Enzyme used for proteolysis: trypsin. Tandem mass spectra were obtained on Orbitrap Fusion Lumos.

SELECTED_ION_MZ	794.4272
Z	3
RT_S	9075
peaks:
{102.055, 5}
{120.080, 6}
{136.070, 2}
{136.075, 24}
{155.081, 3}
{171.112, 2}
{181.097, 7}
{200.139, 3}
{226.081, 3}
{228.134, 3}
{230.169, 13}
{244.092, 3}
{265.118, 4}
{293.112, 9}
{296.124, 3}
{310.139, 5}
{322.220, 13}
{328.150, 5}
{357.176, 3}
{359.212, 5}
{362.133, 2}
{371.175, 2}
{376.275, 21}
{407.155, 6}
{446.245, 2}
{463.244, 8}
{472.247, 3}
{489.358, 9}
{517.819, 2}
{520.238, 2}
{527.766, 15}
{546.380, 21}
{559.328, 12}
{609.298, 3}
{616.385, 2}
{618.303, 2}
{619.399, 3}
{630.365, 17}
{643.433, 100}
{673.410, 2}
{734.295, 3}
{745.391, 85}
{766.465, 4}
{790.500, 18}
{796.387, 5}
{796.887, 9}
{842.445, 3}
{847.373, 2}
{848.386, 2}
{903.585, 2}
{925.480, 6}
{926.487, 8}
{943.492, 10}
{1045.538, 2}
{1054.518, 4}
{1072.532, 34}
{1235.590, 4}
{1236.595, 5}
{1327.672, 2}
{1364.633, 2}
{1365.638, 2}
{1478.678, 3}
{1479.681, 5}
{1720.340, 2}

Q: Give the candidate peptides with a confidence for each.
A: [TMT6plex]-ESLADPTEYENLFPGLK[TMT6plex]
How sure: high, 99%

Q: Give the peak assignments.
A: 102.055 imm E; 120.080 imm F; 136.075 imm Y; 155.081 int. PG; 171.112 int. GL; 200.139 int. NL-CO; 226.081 int. EN-H2O; 228.134 int. NL; 230.169 whole tag; 244.092 int. EN; 265.118 int. EY-CO; 293.112 int. EY; 310.139 int. PTE-H2O; 322.220 y4²⁺; 328.150 int. PTE; 357.176 int. ENL; 359.212 b1; 376.275 y1; 407.155 int. YEN; 446.245 b2; 489.358 y2; 520.238 int. YENL; 546.380 y3; 559.328 b3; 630.365 b4; 643.433 y4; 734.295 int. PTEYEN; 745.391 b5; 790.500 y5; 842.445 b6; 903.585 y6; 925.480 b7-H2O; 926.487 b7-H2O 13C; 943.492 b7; 1054.518 b8-H2O; 1072.532 b8; 1235.590 b9; 1236.595 b9 13C; 1364.633 b10; 1365.638 b10 13C; 1478.678 b11

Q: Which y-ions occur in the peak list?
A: y1, y2, y3, y4, y5 and y6.

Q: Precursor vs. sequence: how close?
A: From the calculated m/z, 794.4262, an error of +1.3 ppm follows.